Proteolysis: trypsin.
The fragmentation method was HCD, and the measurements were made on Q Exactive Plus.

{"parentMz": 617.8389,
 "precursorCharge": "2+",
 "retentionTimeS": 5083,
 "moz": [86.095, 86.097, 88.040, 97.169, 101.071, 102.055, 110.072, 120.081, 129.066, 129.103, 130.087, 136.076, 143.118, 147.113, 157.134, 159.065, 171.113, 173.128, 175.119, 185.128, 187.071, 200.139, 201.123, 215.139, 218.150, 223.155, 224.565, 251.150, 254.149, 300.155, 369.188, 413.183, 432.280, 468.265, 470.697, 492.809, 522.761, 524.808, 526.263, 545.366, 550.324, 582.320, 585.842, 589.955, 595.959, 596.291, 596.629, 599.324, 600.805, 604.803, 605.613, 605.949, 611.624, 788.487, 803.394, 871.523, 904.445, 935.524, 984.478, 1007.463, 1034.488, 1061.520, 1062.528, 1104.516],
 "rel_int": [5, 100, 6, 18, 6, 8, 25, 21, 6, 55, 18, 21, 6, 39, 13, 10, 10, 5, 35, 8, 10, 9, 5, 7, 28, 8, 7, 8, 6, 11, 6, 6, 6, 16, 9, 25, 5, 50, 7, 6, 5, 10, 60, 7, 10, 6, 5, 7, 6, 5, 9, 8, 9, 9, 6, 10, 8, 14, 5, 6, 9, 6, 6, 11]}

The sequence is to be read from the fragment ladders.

In neutral form, the 2+ precursor at m/z 617.8389 has a mass of 1233.663 Da.

Reading the y ions from the C-terminus, with water plus a proton (19.018) as the start:
y1 147.113: +128.095 = K
y2 218.150: +71.037 = A
y4 432.280: +214.130 = perhaps L/I + T (order unknown)
y5 545.366: +113.086 = L/I
y7 788.487: +243.121 = perhaps D + K, or R + S (order unknown)
y8 935.524: +147.037 = M(+15.99)
The gap from the last y ion to the whole peptide (MH+) is 299.15, which corresponds to perhaps L/I + W (order unknown)

Start at 1.007 (a proton) and follow the b series from the N-terminus:
b 187.071: +186.064 = perhaps W, or A + D, or E + G (order unknown)
b 300.155: +113.084 = L/I
b 803.394: +503.239 = an unassigned stretch
b 904.445: +101.051 = T
MH+ - H2O - last b ion: 312.21 = perhaps R + R

Between the cleavages of b 904.445 and y 218.150, by the precursor mass: 113.08 = L/I

Reading, N- to C-terminus: {186.064}LM[Oxidation]{243.121}LTLAK (unresolved stretches are given as masses). Each L may be isoleucine.

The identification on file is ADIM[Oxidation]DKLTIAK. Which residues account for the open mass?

186.064: AD, 186.064 by calculation
243.121: DK, 243.122 by calculation
Peptide mass: 1233.664 Da (calculated).

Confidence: 0.99
Ions assigned: 147.11 = y(1), 218.15 = y(2), 432.28 = y(4), 545.37 = y(5), 788.49 = y(7), 935.52 = y(8), 468.27 = y(8)^2+, 524.81 = y(9)^2+, 582.32 = y(10)^2+, 187.07 = b(2), 300.16 = b(3), 803.39 = b(7), 904.45 = b(8), 129.10 = y(1)-H2O, 130.09 = y(1)-NH3, 200.14 = y(2)-H2O, 201.12 = y(2)-NH3, 871.52 = y(8)-CH4SO, 492.81 = y(9)-CH4SO^2+, 550.32 = y(10)-CH4SO^2+, 585.84 = p-CH4SO^2+, 86.10 = L/I immonium, 88.04 = D immonium